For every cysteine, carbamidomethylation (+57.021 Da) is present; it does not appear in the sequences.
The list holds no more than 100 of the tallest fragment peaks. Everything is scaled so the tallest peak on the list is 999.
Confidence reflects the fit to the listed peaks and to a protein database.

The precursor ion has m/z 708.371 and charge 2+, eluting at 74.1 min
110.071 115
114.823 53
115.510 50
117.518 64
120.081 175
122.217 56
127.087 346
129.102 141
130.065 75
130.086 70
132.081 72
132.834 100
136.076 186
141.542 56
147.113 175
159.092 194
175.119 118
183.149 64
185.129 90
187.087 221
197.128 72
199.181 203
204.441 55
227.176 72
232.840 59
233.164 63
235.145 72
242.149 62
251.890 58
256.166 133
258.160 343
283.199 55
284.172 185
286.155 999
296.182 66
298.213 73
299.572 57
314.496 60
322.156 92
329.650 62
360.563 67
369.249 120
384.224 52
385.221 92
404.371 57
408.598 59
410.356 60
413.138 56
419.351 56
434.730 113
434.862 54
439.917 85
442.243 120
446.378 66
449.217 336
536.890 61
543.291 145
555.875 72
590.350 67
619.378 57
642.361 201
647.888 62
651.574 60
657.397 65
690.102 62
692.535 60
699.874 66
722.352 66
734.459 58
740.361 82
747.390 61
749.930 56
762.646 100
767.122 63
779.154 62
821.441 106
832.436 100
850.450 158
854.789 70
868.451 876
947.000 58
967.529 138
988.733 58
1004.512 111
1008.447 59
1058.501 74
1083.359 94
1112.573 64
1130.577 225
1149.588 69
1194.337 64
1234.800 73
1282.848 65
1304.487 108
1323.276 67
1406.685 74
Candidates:
1) VWYVPEVTGTHK (99%)
Modified residues: none | Chemical formula: C67H98N16O18 | Calculated monoisotopic mass: 1414.7245 Da | Cleavages seen: 9 of 11 | Source protein: Filamin-A (FLNA, P21333) | Location: 344-355 | Protein's organism: Homo sapiens | Precursor neutral mass: 1414.727 Da | Residues the ladder does not order: V1-W2, P5-E6
Fragment matches: [(286.155, "b2"), (868.451, "y8"), (258.160, "a2"), (449.217, "b3"), (1130.577, "y10"), (642.361, "y6"), (159.092, "imm. W"), (136.076, "imm. Y"), (284.172, "y2"), (147.113, "y1"), (850.450, "y8-H2O"), (543.291, "y5"), (129.102, "y1-H2O"), (967.529, "y9"), (442.243, "y4"), (110.071, "imm. H"), (434.730, "y8++"), (385.221, "y3"), (197.128, "int VP"), (130.086, "y1-NH3"), (1112.573, "y10-H2O")]

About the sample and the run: Sample: Homo sapiens. The sample: clinical group: histologically normal; time: adult; material: rectum; extract: SDS-PAGE gel protein fractionation; method: gel fractionation, LTQ Orbitrap Elite; fraction: 08. Fragmentation type: HCD.